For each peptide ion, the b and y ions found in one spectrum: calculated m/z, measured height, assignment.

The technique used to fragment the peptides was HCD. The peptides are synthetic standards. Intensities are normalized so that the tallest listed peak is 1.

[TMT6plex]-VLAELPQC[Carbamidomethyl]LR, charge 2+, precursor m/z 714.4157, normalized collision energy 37
175.12 : 0.43 (y1)
288.20 : 0.07 (y2)
329.24 : 0.84 (b1)
442.32 : 0.41 (b2)
448.23 : 0.06 (y3)
513.36 : 0.30 (b3)
576.29 : 0.03 (y4)
642.40 : 1.00 (b4)
673.35 : 0.46 (y5)
755.49 : 0.89 (b5)
786.43 : 0.53 (y6)
852.54 : 0.01 (b6)
915.47 : 0.22 (y7)
980.60 : 0.12 (b7)
986.51 : 0.47 (y8)
1099.59 : 0.90 (y9)
1140.63 : 0.04 (b8)

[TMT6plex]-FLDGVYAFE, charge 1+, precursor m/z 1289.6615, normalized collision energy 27
377.24 : 0.13 (b1)
490.32 : 0.16 (b2)
605.35 : 0.95 (b3)
662.37 : 0.21 (b4)
761.44 : 0.90 (b5)
913.43 : 0.03 (y8)
924.50 : 0.80 (b6)
995.54 : 1.00 (b7)
1142.61 : 0.65 (b8)

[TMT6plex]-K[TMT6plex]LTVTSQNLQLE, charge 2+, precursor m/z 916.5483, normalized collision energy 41
148.06 : 0.12 (y1)
261.14 : 0.06 (y2)
389.20 : 0.01 (y3)
544.86 : 0.35 (b6++)
587.43 : 0.27 (b1)
608.89 : 0.69 (b7++)
665.91 : 1.00 (b8++)
722.45 : 0.20 (b9++)
786.48 : 0.02 (b10++)
801.56 : 0.19 (b3)
900.63 : 0.13 (b4)
1001.68 : 0.11 (b5)
1088.71 : 0.05 (b6)
1216.77 : 0.05 (b7)
1330.81 : 0.09 (b8)